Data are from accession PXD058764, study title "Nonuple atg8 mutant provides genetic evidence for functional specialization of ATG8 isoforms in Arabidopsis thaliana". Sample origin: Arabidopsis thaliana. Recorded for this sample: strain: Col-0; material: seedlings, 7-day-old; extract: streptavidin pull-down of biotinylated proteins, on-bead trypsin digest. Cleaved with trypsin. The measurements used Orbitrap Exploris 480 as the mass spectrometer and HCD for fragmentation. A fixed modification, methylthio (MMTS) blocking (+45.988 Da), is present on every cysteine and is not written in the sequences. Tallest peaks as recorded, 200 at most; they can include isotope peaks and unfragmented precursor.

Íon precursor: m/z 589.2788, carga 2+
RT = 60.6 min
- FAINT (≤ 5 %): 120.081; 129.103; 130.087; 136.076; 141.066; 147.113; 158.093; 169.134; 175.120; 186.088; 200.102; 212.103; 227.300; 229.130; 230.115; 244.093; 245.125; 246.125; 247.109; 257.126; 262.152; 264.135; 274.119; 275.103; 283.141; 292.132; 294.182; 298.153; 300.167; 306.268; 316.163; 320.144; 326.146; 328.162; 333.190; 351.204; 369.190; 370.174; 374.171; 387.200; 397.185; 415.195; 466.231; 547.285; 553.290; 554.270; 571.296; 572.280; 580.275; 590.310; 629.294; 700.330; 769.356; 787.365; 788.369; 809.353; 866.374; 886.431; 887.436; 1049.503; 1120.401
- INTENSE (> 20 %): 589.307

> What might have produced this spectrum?
QYVSAYDGFK - firm, 99%

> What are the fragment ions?
147.113 y1, 294.182 y2, 351.204 y3, 466.231 y4, 629.294 y5, 700.330 y6, 787.365 y7, 886.431 y8, 1049.503 y9, 292.132 b2, 129.103 y1-H2O, 130.087 y1-NH3, 769.356 y7-H2O, 274.119 b2-H2O, 275.103 b2-NH3, 374.171 b3-NH3, 809.353 b7-H2O, 866.374 b8-H2O, 264.135 a2, 580.275 prec-H2O 2+, 120.081 imm(F), 136.076 imm(Y), 788.369 y7 iso1, 887.436 y8 iso1

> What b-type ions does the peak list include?
b2.

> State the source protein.
Serpin-ZX (At1g47710, Q9S7T8), residues 210 to 219 (not unique: other genes encoding it, 3).

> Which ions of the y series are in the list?
y1, y2, y3, y4, y5, y6, y7, y8 and y9.